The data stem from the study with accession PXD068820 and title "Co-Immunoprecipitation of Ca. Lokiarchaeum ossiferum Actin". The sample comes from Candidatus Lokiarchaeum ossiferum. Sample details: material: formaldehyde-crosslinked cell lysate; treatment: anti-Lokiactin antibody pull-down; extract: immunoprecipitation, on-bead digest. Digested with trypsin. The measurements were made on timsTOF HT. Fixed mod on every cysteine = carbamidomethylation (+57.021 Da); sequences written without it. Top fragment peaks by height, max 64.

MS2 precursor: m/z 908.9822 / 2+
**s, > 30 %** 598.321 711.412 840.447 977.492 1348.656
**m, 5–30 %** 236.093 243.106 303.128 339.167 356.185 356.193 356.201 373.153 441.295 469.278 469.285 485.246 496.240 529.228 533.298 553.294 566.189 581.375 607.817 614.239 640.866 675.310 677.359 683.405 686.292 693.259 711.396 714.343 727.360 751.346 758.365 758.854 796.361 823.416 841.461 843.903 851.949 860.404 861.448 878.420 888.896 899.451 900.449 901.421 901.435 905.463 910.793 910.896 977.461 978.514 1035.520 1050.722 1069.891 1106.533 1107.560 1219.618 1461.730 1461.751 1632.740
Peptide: NQILELEPAQEEYLK
Confidence: probable
Calculated mass: 1815.9254 Da
Share of listed intensity explained: 46%
Backbone bonds with an ion: 7 of 14
Taxon: Candidatus Lokiarchaeum
Residues whose order the peaks leave open: P8-K15
Marked peaks:
- 977.492: y8
- 1106.533: y9 +E
- 1219.618: y10 +L
- 1348.656: y11 +E
- 1461.751: y12 +L
- 851.949: y14 2+ +QI
- 243.106: b2 +NQ
- 356.193: b3 +I
- 469.278: b4 +L
- 598.321: b5 +E
- 711.396: b6 +L
- 840.447: b7 +E
- 339.167: b3-NH3
- 823.416: b7-NH3
- 683.405: a6
- 900.449: precursor-NH3 2+